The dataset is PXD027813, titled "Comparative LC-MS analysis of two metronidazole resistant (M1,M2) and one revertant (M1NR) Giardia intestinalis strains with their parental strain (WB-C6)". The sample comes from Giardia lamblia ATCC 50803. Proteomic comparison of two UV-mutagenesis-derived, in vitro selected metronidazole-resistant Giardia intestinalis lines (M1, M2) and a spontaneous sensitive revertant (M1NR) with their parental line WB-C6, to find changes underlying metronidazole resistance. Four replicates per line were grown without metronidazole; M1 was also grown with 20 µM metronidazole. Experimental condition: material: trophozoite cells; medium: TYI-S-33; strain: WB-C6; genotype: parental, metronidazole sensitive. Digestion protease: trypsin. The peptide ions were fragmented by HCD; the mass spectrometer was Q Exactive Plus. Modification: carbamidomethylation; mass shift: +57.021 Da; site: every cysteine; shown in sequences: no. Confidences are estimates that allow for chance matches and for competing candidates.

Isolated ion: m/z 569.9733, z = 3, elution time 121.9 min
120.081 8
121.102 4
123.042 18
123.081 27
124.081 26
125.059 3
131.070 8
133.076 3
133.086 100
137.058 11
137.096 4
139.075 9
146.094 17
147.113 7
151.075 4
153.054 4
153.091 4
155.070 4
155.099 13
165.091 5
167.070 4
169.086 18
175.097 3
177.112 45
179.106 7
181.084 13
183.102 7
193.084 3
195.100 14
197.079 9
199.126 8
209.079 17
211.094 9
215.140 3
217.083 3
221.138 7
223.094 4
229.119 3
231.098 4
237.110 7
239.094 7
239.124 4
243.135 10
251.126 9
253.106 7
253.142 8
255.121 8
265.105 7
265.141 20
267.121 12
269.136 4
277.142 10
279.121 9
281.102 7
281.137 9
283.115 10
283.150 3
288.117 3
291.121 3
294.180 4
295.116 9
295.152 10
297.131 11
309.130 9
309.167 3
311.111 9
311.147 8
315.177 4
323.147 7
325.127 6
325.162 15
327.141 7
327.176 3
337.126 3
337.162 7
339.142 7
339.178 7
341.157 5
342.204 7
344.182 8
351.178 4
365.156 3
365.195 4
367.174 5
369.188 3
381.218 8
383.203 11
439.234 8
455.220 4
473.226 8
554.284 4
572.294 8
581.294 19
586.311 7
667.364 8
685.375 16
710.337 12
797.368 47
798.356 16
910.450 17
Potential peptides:
* ITELEVLLSEAESFK (confidence 0.99)
Modifications: none | Elemental formula: C77H126N16O27 | Calculated mass: 1706.8978 Da | Error: +0.1 ppm | From protein: Spindle pole protein (GL50803_0021444, A8BED1) | Position in protein: 262-276 | Taxon: Giardia intestinalis | Residues whose order the peaks leave open: I1-T2, L4-E5, A11-E12
Peak labels: 120.081 (immonium F) | 147.113 (y(1)) | 215.140 (b(2)) | 294.180 (y(2)) | 344.182 (b(3)) | 381.218 (y(3)) | 581.294 (y(5)) | 586.311 (b(5)) | 667.364 (b(6)-H2O) | 685.375 (b(6)) | 710.337 (y(6)) | 797.368 (y(7)) | 910.450 (y(8))